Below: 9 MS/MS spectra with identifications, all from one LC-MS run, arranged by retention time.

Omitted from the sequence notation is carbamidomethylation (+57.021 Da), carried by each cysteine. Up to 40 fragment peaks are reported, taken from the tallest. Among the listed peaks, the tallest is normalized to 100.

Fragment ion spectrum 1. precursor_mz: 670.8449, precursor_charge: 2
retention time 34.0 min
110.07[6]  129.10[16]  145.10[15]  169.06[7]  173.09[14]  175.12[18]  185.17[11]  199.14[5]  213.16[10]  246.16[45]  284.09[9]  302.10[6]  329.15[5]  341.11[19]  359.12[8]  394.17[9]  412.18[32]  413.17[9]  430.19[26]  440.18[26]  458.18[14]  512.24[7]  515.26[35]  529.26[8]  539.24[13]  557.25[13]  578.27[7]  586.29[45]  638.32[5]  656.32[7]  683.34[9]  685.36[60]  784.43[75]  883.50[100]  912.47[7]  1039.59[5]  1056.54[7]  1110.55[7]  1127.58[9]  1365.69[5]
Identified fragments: 883.50 [y9+]; 784.43 [y8+]; 685.36 [y7+]; 586.29 [y6+]; 246.16 [y2+]; 515.26 [y5+]; 430.19 [a5+]; 440.18 [b5-H2O+]; 341.11 [b4-H2O+]; 175.12 [y1+]; 458.18 [b5+]; 539.24 [b6-H2O+]; 557.25 [b6+]; 284.09 [b3-H2O+]; 359.12 [b4+]; 529.26 [a6+]; 656.32 [b7+]; 169.06 [b2-H2O+]; 302.10 [b3+]; 1039.59 [y11+]; 199.14 [VV internal]; 329.15 [GDGV internal]; 638.32 [b7-H2O+]
Best hit: EGDGVVVVAGPDAR (prob. 99%)
Mods: none
Protein's organism: Amycolatopsis mediterranei
Precursor neutral mass: 1339.675 Da

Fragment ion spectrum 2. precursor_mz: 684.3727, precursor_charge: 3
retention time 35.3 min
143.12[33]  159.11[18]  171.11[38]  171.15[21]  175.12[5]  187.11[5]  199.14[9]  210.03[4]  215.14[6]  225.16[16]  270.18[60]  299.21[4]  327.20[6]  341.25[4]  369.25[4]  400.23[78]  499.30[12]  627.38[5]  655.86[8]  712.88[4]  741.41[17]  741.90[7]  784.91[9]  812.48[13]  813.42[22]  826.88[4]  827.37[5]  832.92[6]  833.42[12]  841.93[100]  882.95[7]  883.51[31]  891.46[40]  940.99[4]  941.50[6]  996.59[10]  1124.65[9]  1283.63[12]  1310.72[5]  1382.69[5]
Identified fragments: 841.93 [y18++]; 400.23 [y4+]; 270.18 [b3+]; 891.46 [y19++]; 171.11 [b2+]; 143.12 [a2+]; 883.51 [y9+]; 813.42 [y17++]; 171.15 [VV-CO internal]; 812.48 [y8+]; 499.30 [y5+]; 833.42 [y18-NH3++]; 996.59 [y10+]; 784.91 [y16++]; 1124.65 [y11+]; 199.14 [VV internal]; 655.86 [y13++]; 882.95 [y19-NH3++]; 832.92 [y18-H2O++]; 941.50 [y20++ 13C]; 175.12 [y1+]; 1310.72 [y13+]; 369.25 [b4+]; 341.25 [a4+]; 712.88 [y14++]; 940.99 [y20++]
Best hit: GIVVGGSGNGEQIAANKVPGAR (prob. 99%)
Mods: none
Protein's organism: Amycolatopsis mediterranei
Precursor neutral mass: 2050.096 Da

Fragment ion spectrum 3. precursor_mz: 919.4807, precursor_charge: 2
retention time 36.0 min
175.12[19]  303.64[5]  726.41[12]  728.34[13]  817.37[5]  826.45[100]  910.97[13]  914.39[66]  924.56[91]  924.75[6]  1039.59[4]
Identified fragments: 826.45 [y16++]; 924.56 [y9+]; 914.39 [b9+]; 175.12 [y1+]; 910.97 [parent-NH3++]; 726.41 [y14++]; 1039.59 [y10+]
Best hit: ADAEQAGRDPQALGVALR (prob. 90%)
Mods: none
Protein's organism: Amycolatopsis mediterranei
Precursor neutral mass: 1836.947 Da

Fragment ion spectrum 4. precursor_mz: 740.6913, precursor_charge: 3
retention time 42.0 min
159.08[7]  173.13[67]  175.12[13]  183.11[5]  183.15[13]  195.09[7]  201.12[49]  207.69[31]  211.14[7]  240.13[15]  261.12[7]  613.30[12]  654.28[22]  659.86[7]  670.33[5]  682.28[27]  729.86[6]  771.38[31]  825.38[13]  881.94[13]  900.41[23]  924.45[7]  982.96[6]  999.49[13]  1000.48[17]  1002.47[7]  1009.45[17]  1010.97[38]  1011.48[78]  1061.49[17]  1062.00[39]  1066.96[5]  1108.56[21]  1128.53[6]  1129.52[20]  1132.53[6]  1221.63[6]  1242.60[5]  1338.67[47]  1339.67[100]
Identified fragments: 173.13 [a2+]; 201.12 [b2+]; 1338.67 [y12+]; 771.38 [y7+]; 900.41 [y8+]; 1000.48 [y9+ 13C]; 240.13 [b3-H2O+]; 999.49 [y9+]; 175.12 [y1+]; 613.30 [y5+]; 729.86 [y13-NH3++]; 1128.53 [y10+]; 183.11 [b2-H2O+]
Best hit: VTGSDIDGHPIEVEGTGYFAR (prob. 90%)
Mods: none
Protein's organism: Amycolatopsis mediterranei
Precursor neutral mass: 2219.052 Da

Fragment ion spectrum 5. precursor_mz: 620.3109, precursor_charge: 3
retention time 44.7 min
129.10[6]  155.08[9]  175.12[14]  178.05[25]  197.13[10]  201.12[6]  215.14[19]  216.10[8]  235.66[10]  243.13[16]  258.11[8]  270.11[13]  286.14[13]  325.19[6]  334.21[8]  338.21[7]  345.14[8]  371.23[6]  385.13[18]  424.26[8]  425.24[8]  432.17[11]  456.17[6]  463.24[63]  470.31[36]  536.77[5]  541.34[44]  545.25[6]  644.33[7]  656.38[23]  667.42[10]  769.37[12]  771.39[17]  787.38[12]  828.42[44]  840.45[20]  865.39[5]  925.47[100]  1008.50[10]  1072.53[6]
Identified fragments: 925.47 [y9+]; 463.24 [y9++]; 828.42 [y8+]; 541.34 [y5+]; 470.31 [y4+]; 656.38 [y6+]; 215.14 [a2+]; 385.13 [PGDD internal]; 771.39 [y7+]; 243.13 [b2+]; 175.12 [y1+]; 270.11 [PGD internal]; 787.38 [b7+]; 769.37 [b7-H2O+]; 432.17 [SSQE internal]; 197.13 [PV internal]; 235.66 [y4++]; 155.08 [PG internal]; 345.14 [SQE internal]; 216.10 [SQ internal]; 258.11 [QE internal]; 425.24 [b4-H2O+]; 338.21 [b3-H2O+]; 201.12 [LS internal]; 456.17 [PGDDA internal]; 1072.53 [y10+]; 536.77 [y10++]
Best hit: ELLSSQEFPGDDAPVVR (prob. 99%)
Mods: none
Protein's organism: Amycolatopsis mediterranei
Precursor neutral mass: 1857.911 Da

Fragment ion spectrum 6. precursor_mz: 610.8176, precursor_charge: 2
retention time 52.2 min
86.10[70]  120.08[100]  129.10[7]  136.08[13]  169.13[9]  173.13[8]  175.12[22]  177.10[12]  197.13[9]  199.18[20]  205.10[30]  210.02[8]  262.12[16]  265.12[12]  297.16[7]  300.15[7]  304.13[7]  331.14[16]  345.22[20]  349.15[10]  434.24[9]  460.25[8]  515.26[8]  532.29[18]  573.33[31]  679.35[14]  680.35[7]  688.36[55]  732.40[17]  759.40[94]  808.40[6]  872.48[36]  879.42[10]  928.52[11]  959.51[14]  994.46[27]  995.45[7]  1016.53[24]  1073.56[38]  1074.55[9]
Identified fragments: 120.08 [imm F]; 759.40 [y7+]; 86.10 [imm L/I]; 688.36 [y6+]; 1073.56 [y11+]; 872.48 [y8+]; 573.33 [y5+]; 205.10 [b2+]; 1016.53 [y10+]; 175.12 [y1+]; 345.22 [y3+]; 262.12 [b3+]; 331.14 [b4-H2O+]; 959.51 [y9+]; 177.10 [a2+]; 349.15 [b4+]; 515.26 [b6-H2O+]; 460.25 [y4+]; 300.15 [LAD internal]
Best hit: FGGSLADLDAVR (prob. 99%)
Mods: none
Protein's organism: Amycolatopsis mediterranei
Precursor neutral mass: 1219.621 Da

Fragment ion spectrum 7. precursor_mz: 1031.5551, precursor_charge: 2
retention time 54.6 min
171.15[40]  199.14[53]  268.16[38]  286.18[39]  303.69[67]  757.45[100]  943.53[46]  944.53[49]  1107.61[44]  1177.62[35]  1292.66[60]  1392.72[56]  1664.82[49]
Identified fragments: 757.45 [y7+]; 1292.66 [y11+]; 199.14 [b2+]; 943.53 [y8+]; 171.15 [a2+]; 286.18 [b3+]; 268.16 [b3-H2O+]; 1177.62 [y10+]
Best hit: VVSISNAVDAYWGIQQAIK (prob. 90%)
Mods: none
Protein's organism: Amycolatopsis mediterranei
Precursor neutral mass: 2061.096 Da

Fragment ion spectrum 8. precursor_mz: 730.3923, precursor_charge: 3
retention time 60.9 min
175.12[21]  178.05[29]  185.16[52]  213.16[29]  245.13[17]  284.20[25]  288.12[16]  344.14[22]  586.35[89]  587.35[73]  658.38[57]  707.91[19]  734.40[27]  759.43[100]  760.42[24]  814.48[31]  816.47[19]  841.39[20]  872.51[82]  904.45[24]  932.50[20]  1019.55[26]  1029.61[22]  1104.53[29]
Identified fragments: 759.43 [y7+]; 872.51 [y8+]; 587.35 [y5+]; 658.38 [y6+]; 185.16 [a2+]; 213.16 [b2+]; 284.20 [b3+]; 344.14 [VED internal]; 175.12 [y1+]
Best hit: VLAVEDTSTTGGSVLTAVEALR (prob. 90%)
Mods: none
Protein's organism: Amycolatopsis mediterranei
Precursor neutral mass: 2188.155 Da

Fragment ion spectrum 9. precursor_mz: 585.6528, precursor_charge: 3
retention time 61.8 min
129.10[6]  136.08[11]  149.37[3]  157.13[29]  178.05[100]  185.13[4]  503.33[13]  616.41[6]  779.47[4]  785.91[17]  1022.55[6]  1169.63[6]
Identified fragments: 157.13 [a2+]; 785.91 [y13++]; 503.33 [y4+]; 136.08 [imm Y]; 616.41 [y5+]; 129.10 [y1-H2O+]; 1022.55 [y8+]; 1169.63 [y9+]; 779.47 [y6+]; 185.13 [b2+]
Best hit: ALSADKFDQYLSLRK (prob. 90%)
Mods: none
Protein's organism: Amycolatopsis mediterranei
Precursor neutral mass: 1753.937 Da

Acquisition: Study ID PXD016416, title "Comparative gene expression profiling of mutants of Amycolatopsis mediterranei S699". The sample was sourced from Amycolatopsis mediterranei S699. Recorded for this sample: material: cells. Digestion of the proteins employed trypsin. The data come from Q Exactive.